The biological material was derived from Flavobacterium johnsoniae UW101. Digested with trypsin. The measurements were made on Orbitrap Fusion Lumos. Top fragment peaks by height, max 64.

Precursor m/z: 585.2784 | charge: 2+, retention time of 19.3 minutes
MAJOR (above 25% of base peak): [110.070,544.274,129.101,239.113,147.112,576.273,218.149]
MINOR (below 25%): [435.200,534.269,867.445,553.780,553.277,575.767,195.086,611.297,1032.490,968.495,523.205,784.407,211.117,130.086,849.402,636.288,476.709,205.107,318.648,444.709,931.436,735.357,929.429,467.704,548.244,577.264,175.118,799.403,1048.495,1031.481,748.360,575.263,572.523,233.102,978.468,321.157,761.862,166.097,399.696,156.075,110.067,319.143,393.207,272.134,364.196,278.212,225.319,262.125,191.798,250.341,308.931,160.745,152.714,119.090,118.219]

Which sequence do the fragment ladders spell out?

The precursor sits at m/z 585.2784 with charge 2+, so the neutral mass is 1168.542 Da.

Take water plus a proton (19.018) as the start and read the y series from the C-terminus:
y1 147.112: +128.094 = K
y2 218.149: +71.037 = A
y3 321.157: +103.008 = C
y4 435.200: +114.043 = N
y5 534.269: +99.069 = V
y7 784.407: +250.138 = tentatively H + L/I, order unknown
y8 931.436: +147.029 = M(+15.99)
y9 1032.490: +101.054 = T
Final y -> MH+: 137.06 = H

b series, read from the N-terminus, beginning at a proton (1.007):
b2 239.113: +238.106 = tentatively H + T, order unknown
b4 523.205: +284.092 = tentatively H + M(+15.99), order unknown
b5 636.288: +113.083 = L/I
b6 735.357: +99.069 = V
b7 849.402: +114.045 = N
From the last b ion to the whole peptide (MH+, less water): 302.14 = a gap of unknown composition

Between the cleavages of b 523.205 and y 784.407, by the precursor mass: 137.06 = H

For the matched peptide, HTM[Oxidation]HIVNCAK, the calculated mass is 1168.548 Da. Note that the steps do not separate L from I.

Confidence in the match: almost certain
Assigned peaks: 110.070: imm. H, 129.101: y1-H2O, 130.086: y1-NH3, 147.112: y1, 211.117: a2, 218.149: y2, 239.113: b2, 318.648: b5++, 321.157: y3, 435.200: y4, 467.704: b8-H2O++, 476.709: b8++, 523.205: b4, 534.269: y5, 553.277: parent-CH4SO++, 553.780: parent-CH4SO++ M+1, 576.273: parent-H2O++, 636.288: b5, 735.357: b6, 784.407: y7, 849.402: b7, 867.445: y8-CH4SO, 931.436: y8, 968.495: y9-CH4SO, 1032.490: y9